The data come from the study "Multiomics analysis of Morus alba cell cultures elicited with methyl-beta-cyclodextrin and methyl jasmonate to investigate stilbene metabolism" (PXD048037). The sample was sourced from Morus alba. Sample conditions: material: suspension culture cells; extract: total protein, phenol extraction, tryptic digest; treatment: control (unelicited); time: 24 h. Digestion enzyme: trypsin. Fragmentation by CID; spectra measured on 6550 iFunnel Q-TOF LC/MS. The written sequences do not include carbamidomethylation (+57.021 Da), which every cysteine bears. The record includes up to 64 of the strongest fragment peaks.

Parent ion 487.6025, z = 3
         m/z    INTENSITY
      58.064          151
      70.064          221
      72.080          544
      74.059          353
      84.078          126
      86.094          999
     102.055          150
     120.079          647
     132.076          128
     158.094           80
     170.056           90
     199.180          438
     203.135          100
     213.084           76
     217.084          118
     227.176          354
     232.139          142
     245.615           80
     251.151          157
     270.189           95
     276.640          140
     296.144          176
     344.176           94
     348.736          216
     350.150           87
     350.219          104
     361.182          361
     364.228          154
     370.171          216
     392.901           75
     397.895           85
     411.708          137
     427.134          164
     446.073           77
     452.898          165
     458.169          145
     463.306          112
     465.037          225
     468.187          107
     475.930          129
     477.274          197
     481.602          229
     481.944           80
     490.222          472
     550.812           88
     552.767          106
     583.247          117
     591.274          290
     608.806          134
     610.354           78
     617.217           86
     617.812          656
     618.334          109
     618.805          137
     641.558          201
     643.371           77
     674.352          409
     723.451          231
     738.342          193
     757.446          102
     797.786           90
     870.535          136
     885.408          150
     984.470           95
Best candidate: ILLHVFFTEEGR (0.99)
Calculated monoisotopic mass: 1459.7823 Da | Bond coverage: 9 of 11 | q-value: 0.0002 | Protein match: Beta-adaptin-like protein (L484_024245, W9QHB1)
Assigned peaks:
| m/z | ion |
|---|---|
| 72.080 | Imm-V |
| 74.059 | Imm-T |
| 86.094 | Imm-L/I |
| 102.055 | Imm-E |
| 120.079 | Imm-F |
| 158.094 | y1-NH3 |
| 199.180 | a2 |
| 227.176 | b2 |
| 232.139 | y2 |
| 245.615 | y4++ |
| 251.151 | internal-LH |
| 296.144 | y5++ |
| 350.219 | internal-LHV |
| 361.182 | y3 |
| 481.602 | p-H2O+++ |
| 490.222 | y4 |
| 550.812 | b9++ |
| 552.767 | y9-NH3++ |
| 591.274 | y5 |
| 608.806 | y10-H2O++ |
| 617.812 | y10++ |
| 674.352 | y11++ |
| 723.451 | b6 |
| 738.342 | y6 |
| 870.535 | b7 |
| 885.408 | y7 |
| 984.470 | y8 |